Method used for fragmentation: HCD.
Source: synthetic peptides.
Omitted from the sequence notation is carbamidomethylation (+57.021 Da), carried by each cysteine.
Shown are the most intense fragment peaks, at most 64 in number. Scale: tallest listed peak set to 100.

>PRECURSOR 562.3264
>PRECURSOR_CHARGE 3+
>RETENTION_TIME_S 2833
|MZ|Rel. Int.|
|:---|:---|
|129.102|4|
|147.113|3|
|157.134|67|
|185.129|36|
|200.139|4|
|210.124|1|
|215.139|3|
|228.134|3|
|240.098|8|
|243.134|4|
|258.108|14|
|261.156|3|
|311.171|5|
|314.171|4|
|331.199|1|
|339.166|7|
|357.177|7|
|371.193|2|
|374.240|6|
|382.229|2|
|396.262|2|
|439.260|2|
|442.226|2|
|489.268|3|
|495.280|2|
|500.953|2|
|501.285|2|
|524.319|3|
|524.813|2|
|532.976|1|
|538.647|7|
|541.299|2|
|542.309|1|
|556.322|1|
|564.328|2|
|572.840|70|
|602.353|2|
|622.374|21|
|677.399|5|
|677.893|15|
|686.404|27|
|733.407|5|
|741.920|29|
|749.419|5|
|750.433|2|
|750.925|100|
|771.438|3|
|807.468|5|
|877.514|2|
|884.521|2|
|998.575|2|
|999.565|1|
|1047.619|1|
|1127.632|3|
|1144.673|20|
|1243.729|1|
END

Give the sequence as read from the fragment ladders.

Precursor m/z 562.3264 at 3+ works out to 1683.957 Da neutral mass.

From the C-terminus, the y series, with water plus one proton (19.018) as its origin:
y1 147.113: +128.095 = K
y2 261.156: +114.043 = N
y3 374.240: +113.084 = L/I
y4 489.268: +115.028 = D
y5 602.353: +113.085 = L/I
y6 749.419: +147.066 = F
y7 877.514: +128.095 = K
y9 1047.619: +170.105 = a gap (could be A + V, or G + L/I, in either order)
y10 1144.673: +97.054 = P
From the final y ion to the whole peptide (MH+): 540.29 = an unresolved gap

With a proton (1.007) as the starting point, the b ladder from the N-terminus reads:
b2 185.129: +184.122 = a gap (could be A + L/I, in either order)
b3 314.171: +129.042 = E
b4 442.226: +128.055 = Q
b5 541.299: +99.073 = V

Result: <gap 184.122>EQVP<gap 170.105>KFLDLNK, incomplete where a mass is shown. L is written for L/I.

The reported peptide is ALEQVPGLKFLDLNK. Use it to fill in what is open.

The gap of 184.122 is AL, calculated 184.121.
The gap of 170.105 is GL, calculated 170.106.
Whole peptide: calculated 1683.956 Da, measured 1683.957.

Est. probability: 99%
What each peak is: 129.102 -> y1-H2O, 147.113 -> y1, 157.134 -> a2, 185.129 -> b2, 200.139 -> int. QV-CO, 215.139 -> int. LE-CO, 228.134 -> int. QV, 240.098 -> int. EQ-H2O, 243.134 -> int. LE, 258.108 -> int. EQ, 261.156 -> y2, 314.171 -> b3, 339.166 -> int. EQV-H2O, 357.177 -> int. EQV, 371.193 -> int. LEQ, 374.240 -> y3, 396.262 -> int. PGLK, 439.260 -> y7^2, 442.226 -> b4, 489.268 -> y4, 500.953 -> y13^3, 501.285 -> y13^3 M+1, 524.319 -> y9^2, 538.647 -> y14^3, 541.299 -> b5, 542.309 -> b10^2, 556.322 -> precursor-H2O^3, 564.328 -> y10-NH3^2, 572.840 -> y10^2, 602.353 -> y5, 622.374 -> y11^2, 677.399 -> y12-H2O^2, 677.893 -> y12-NH3^2, 686.404 -> y12^2, 741.920 -> y13-H2O^2, 749.419 -> y6, 750.925 -> y13^2, 807.468 -> y14^2, 877.514 -> y7, 1047.619 -> y9, 1144.673 -> y10